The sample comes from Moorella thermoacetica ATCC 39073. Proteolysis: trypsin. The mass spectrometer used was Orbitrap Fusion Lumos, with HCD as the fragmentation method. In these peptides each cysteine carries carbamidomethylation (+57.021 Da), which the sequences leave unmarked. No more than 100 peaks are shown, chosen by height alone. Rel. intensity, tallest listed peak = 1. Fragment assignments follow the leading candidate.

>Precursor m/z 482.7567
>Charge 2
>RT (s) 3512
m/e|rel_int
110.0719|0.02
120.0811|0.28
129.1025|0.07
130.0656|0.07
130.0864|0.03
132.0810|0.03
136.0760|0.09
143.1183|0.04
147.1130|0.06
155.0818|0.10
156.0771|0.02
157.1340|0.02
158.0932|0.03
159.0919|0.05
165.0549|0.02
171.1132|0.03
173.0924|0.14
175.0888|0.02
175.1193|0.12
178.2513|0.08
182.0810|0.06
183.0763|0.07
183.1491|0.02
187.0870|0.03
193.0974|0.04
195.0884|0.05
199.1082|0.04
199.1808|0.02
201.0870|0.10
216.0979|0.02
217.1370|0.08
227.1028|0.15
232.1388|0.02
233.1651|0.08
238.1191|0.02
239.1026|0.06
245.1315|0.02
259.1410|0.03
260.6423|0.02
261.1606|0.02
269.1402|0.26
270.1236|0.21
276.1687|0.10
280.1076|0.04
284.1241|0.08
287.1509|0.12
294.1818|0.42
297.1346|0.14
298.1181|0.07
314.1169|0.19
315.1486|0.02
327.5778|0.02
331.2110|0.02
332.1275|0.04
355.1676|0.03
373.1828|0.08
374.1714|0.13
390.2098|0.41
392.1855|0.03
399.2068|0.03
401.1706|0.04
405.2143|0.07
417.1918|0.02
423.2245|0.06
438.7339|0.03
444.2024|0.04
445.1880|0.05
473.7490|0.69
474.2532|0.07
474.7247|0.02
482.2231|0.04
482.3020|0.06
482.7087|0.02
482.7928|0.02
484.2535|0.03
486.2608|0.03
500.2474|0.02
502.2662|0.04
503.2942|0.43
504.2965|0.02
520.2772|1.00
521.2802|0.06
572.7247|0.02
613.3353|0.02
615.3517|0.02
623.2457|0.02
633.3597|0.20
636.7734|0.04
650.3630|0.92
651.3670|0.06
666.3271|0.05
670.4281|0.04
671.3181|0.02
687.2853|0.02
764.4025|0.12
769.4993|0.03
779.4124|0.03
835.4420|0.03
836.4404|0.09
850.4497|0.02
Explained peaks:
y1 +R: 175.1193
y2 +T: 276.1687
y3 +N: 390.2098
y4 +I: 503.2942
y5 +F: 650.3630
y6 +W: 836.4404
b2 +QW: 315.1486
y1-NH3: 158.0932
y2-NH3: 259.1410
y3-NH3: 373.1828
b2-H2O: 297.1346
b2-NH3: 298.1181
b3-H2O: 444.2024
b3-NH3: 445.1880
a2: 287.1509
p-H2O^2: 473.7490
int(NT): 216.0979
int(FI-CO): 233.1651
int(FI): 261.1606
imm. F: 120.0811
imm. W: 159.0919
p-H2O^2 iso1: 474.2532
y4 iso1: 504.2965
y5 iso1: 651.3670
Possible identities:
- QWFINTR | 0.90
Theoretical neutral mass: 963.4926 Da
Matched intensity: 42%
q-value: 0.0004
Neutral mass: 963.499 Da
Probable second peptide in the scan: EAMLPEFK (2+, m/z 482.74): y1 147.1130, b2 201.0870, y2 294.1818, b3 332.1275, y3 423.2245, y4 520.2772, y5 633.3597, y6 764.4025, y7 835.4420